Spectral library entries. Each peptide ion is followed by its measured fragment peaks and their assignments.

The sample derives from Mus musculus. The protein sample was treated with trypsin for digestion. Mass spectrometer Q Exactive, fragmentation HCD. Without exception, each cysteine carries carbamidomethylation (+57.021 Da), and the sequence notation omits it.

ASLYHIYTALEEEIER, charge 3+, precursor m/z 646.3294
1. 136.076 = 12 (immonium Y)
2. 139.768 = 8
3. 143.118 = 9
4. 159.078 = 10 (b2)
5. 159.092 = 11
6. 175.119 = 24 (y1)
7. 216.870 = 10
8. 243.134 = 12 (internal-LE)
9. 288.204 = 52
10. 301.135 = 12
11. 304.162 = 15 (y2)
12. 309.221 = 13
13. 417.249 = 18 (y3)
14. 546.293 = 27 (y4)
15. 572.286 = 16 (b5)
16. 588.312 = 75
17. 598.317 = 16
18. 643.482 = 14
19. 675.330 = 93 (y5)
20. 701.397 = 22
21. 804.373 = 100 (y6)
22. 931.474 = 20 (b8-18)
23. 988.484 = 18 (y8)
24. 1002.493 = 21 (b9-18)
25. 1003.509 = 21
P(correct): 0.99

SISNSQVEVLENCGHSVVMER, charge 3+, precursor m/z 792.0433
1. 173.129 = 100 (a2)
2. 175.119 = 14 (y1)
3. 201.123 = 37 (b2)
4. 202.083 = 14 (internal-SN)
5. 219.150 = 15
6. 229.119 = 13 (internal-VE)
7. 247.143 = 16
8. 304.166 = 53 (y2)
9. 327.862 = 8
10. 357.174 = 13
11. 374.136 = 9
12. 390.210 = 12
13. 582.240 = 10
14. 633.343 = 17 (y5)
15. 650.284 = 12 (y11-18(2+))
16. 659.785 = 13
17. 715.827 = 34 (y12(2+))
18. 716.350 = 20 (b7)
19. 720.363 = 22 (y6)
20. 780.400 = 13
21. 829.886 = 46 (y14(2+))
22. 879.425 = 63 (y15(2+))
23. 895.428 = 14
24. 914.454 = 18 (y8)
25. 935.439 = 15
26. 982.462 = 55
27. 986.957 = 13 (y17(2+))
28. 1053.488 = 38
29. 1087.505 = 43 (y19(2+))
30. 1167.535 = 59
31. 1168.554 = 36
32. 1188.550 = 38
33. 1285.671 = 19
34. 1317.586 = 18 (y11)
35. 1337.653 = 20
36. 1338.633 = 15
37. 1386.890 = 13
38. 1430.639 = 18 (y12)
39. 1530.727 = 16
40. 2200.470 = 13
P(correct): 0.99

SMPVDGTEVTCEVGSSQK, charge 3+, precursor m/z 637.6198
1. 133.086 = 17
2. 143.082 = 71
3. 147.113 = 14 (y1)
4. 169.134 = 37 (internal-PV-28)
5. 175.120 = 11
6. 191.085 = 54 (a2)
7. 197.128 = 13 (internal-PV)
8. 219.080 = 17 (b2)
9. 227.102 = 11
10. 258.144 = 11 (y2-17)
11. 262.085 = 12 (internal-TC)
12. 275.170 = 11 (y2)
13. 312.155 = 34 (internal-PVD)
14. 362.204 = 16 (y3)
15. 488.242 = 10 (y5-18)
16. 492.966 = 11
17. 498.726 = 15
18. 506.258 = 100 (y5)
19. 579.234 = 11
20. 581.260 = 20
21. 599.269 = 39 (internal-PVDGTE)
22. 599.925 = 11
23. 605.326 = 77 (y6)
24. 628.236 = 11
25. 655.777 = 10
26. 698.330 = 32
27. 716.347 = 11
28. 734.368 = 48 (y7)
29. 735.359 = 13
30. 748.359 = 13
31. 759.474 = 19
32. 771.396 = 14
33. 781.382 = 13
34. 818.360 = 11
35. 832.760 = 10
36. 846.888 = 10 (y16(2+))
37. 858.380 = 11
38. 894.398 = 48 (y8)
39. 995.448 = 78 (y9)
40. 1299.625 = 12
P(correct): 0.99

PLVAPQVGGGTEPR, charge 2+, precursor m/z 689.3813
1. 110.829 = 3
2. 110.836 = 3
3. 125.468 = 2
4. 129.103 = 4
5. 133.086 = 2
6. 136.076 = 2
7. 173.129 = 4
8. 175.119 = 4 (y1)
9. 183.150 = 44 (a2)
10. 186.089 = 5
11. 194.545 = 2
12. 196.102 = 2
13. 211.145 = 59 (b2)
14. 226.119 = 12 (internal-PQ)
15. 272.173 = 26 (y2)
16. 282.182 = 5
17. 300.552 = 2
18. 310.213 = 44 (b3)
19. 353.256 = 7 (a4)
20. 381.249 = 21 (b4)
21. 442.228 = 2
22. 499.258 = 15 (y10(2+))
23. 673.326 = 22 (y7)
24. 695.855 = 3
25. 714.362 = 4
26. 772.389 = 10 (y8)
27. 900.465 = 3
28. 952.166 = 2
29. 980.492 = 2
30. 997.313 = 4
31. 997.509 = 100 (y10)
32. 999.504 = 3
33. 1068.540 = 30 (y11)
34. 1070.539 = 2
35. 1142.332 = 2
36. 1167.614 = 16 (y12)
37. 1184.478 = 2
38. 1214.874 = 2
39. 1243.353 = 3
40. 1281.677 = 3
P(correct): 0.99

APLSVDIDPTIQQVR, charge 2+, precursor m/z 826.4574
1. 120.081 = 5
2. 129.103 = 3
3. 141.102 = 6 (a2)
4. 142.227 = 2
5. 169.097 = 19 (b2)
6. 175.119 = 6 (y1)
7. 183.149 = 3 (internal-PL-28)
8. 190.586 = 2
9. 200.140 = 4
10. 211.144 = 6 (internal-PL)
11. 280.166 = 6 (internal-PLS-18)
12. 282.181 = 6 (b3)
13. 298.175 = 13 (internal-PLS)
14. 301.565 = 3
15. 301.610 = 3
16. 351.203 = 15 (b4-18)
17. 369.214 = 8 (b4)
18. 379.234 = 5
19. 421.249 = 3 (y7(2+))
20. 440.285 = 4 (a5)
21. 450.271 = 6 (b5-18)
22. 468.280 = 4 (b5)
23. 512.269 = 5 (internal-PLSVD)
24. 583.309 = 15 (b6)
25. 811.421 = 11 (b8)
26. 841.485 = 100 (y7)
27. 956.519 = 30 (y8)
28. 998.537 = 5
29. 1069.601 = 12 (y9)
30. 1184.625 = 42 (y10)
31. 1283.701 = 19 (y11)
32. 1370.753 = 26
33. 1371.740 = 14
P(correct): 0.99